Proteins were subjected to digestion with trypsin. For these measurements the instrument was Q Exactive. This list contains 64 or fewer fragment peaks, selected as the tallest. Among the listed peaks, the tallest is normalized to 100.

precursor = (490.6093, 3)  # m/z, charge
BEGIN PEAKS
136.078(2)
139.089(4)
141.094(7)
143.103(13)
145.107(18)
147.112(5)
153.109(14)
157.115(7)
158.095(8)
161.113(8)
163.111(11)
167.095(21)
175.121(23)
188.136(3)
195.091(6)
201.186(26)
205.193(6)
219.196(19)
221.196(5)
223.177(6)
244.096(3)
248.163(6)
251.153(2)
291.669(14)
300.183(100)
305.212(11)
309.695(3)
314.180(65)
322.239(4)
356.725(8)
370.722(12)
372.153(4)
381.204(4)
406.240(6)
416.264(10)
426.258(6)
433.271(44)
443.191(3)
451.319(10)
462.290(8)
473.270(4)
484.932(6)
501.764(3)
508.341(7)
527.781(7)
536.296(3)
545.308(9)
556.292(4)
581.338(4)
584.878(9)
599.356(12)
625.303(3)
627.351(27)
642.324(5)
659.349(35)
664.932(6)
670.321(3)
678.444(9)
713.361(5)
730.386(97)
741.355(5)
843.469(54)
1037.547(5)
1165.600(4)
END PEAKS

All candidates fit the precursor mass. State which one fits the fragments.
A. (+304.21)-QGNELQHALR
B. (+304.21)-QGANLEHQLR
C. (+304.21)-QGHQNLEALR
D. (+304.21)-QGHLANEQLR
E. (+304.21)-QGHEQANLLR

Answer: D

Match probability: 0.99
Ions assigned: [(175.12, "y1+"), (416.26, "y3+"), (545.31, "y4+"), (659.35, "y5+"), (730.39, "y6+"), (843.47, "y7+"), (1037.55, "y9+"), (433.27, "b1+"), (627.35, "b3+"), (314.18, "b3++"), (370.72, "b4++"), (406.24, "b5++"), (527.78, "b7++"), (158.10, "y1-NH3+"), (642.32, "y5-NH3+"), (713.36, "y6-NH3+"), (473.27, "b2-NH3+"), (1165.60, "b8-NH3+"), (462.29, "a2+"), (599.36, "a3+"), (484.93, "parent-NH3+++"), (251.15, "int(HL)"), (372.15, "int(NEQ)"), (443.19, "int(ANEQ)"), (305.21, "cleaved tag")]